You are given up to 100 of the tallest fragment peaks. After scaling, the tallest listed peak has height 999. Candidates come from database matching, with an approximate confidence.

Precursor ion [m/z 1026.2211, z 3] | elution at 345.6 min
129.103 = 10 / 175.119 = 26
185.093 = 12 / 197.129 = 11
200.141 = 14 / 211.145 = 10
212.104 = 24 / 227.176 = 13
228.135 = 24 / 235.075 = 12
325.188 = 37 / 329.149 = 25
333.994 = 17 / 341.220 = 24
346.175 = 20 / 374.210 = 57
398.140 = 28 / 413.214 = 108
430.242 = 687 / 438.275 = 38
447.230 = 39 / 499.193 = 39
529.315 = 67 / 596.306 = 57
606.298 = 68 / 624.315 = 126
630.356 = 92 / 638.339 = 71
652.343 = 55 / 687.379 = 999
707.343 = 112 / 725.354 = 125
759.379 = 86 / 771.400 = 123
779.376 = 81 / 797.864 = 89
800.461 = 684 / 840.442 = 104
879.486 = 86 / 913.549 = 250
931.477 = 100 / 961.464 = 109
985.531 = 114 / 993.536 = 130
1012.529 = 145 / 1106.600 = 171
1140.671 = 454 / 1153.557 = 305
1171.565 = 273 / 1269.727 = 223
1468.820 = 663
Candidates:
1) LLM[Oxidation]SYTPFTTPNLLAEQINLLGTVPGTR, probability 0.99
Chemical formula: C139H226N34O42S | Theoretical neutral mass: 3075.6315 Da | Precursor error: +3.3 ppm | Share of listed intensity explained: 74% | Backbone bonds with an ion: 14 of 27 | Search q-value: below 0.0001 | Source protein: Corepressor complex CRC230 (BN1205_106750, A0A0F7V117) | Location: 1238-1265
Annotated peaks:
mz,ion
175.12,y1
197.13,internal VP
200.14,internal NL-CO
212.10,internal PN
227.18,b2
228.14,internal NL
235.08,internal M[Oxidation]S
325.19,internal PNL
329.15,internal AEQ
341.22,internal NLL
346.18,internal TPF
374.21,b3
398.14,internal M[Oxidation]SY
413.21,y4-NH3
430.24,y4
438.28,internal PNLL
529.32,y5
606.30,b5-H2O
624.32,b5
630.36,y6
687.38,y7
707.34,b6-H2O
725.35,b6
800.46,y8
913.55,y9
1140.67,y11
1153.56,b10-H2O
1171.57,b10
1468.82,y14

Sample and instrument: Species listed for the study: Homo sapiens and Toxoplasma gondii RH. Conditions of this sample: strain: RH AP2XII-1 mAID / AP2XI-2 mAID; material: infected human foreskin fibroblast cells; genotype: AP2XII-1 and AP2XI-2 conditional double knockdown (auxin-inducible degron); treatment: indole-3-acetic acid (AP2 depletion); time: 48 h; medium: DMEM with 10% fetal bovine serum. Protease used: trypsin. Source instrument: Q Exactive HF.